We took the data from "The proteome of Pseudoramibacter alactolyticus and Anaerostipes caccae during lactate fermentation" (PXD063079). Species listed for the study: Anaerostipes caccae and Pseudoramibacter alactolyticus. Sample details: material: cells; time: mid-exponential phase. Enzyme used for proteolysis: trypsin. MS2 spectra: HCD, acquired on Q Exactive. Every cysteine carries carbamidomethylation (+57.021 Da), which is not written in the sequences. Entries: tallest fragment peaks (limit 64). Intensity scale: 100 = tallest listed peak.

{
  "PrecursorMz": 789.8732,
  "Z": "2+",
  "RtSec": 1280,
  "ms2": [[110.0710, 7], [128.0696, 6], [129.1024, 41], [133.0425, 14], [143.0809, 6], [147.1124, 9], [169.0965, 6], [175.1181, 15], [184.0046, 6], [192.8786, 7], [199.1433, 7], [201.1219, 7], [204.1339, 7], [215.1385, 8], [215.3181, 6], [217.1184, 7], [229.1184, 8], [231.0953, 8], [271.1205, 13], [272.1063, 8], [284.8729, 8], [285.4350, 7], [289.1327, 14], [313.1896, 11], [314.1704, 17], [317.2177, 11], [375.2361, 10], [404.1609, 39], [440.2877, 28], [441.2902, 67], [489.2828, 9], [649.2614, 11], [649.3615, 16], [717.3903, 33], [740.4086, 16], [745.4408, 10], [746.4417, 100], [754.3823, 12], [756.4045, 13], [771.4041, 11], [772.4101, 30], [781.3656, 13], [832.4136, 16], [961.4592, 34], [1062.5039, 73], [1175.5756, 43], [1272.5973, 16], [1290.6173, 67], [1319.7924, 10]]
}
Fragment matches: 175.1181 is y1, 375.2361 is y3, 489.2828 is y4, 717.3903 is y6, 832.4136 is y7, 961.4592 is y8, 1062.5039 is y9, 1175.5756 is y10, 1290.6173 is y11, 289.1327 is b2, 404.1609 is b3, 1272.5973 is y11-H2O, 271.1205 is b2-H2O, 272.1063 is b2-NH3, 133.0425 is a1, 781.3656 is p-NH3^2+, 201.1219 is internal SL, 215.1385 is internal LT, 229.1184 is internal DL, 231.0953 is internal TE
Putative IDs:
- CKDLTEDEVNSLR, probability 0.99
Chemical formula: C63H107N19O26S
Monoisotopic mass: 1577.7355 Da
Precursor error: -2.3 ppm
Matched intensity: 48%
Species: Pseudoramibacter alactolyticus
Precursor neutral mass: 1577.732 Da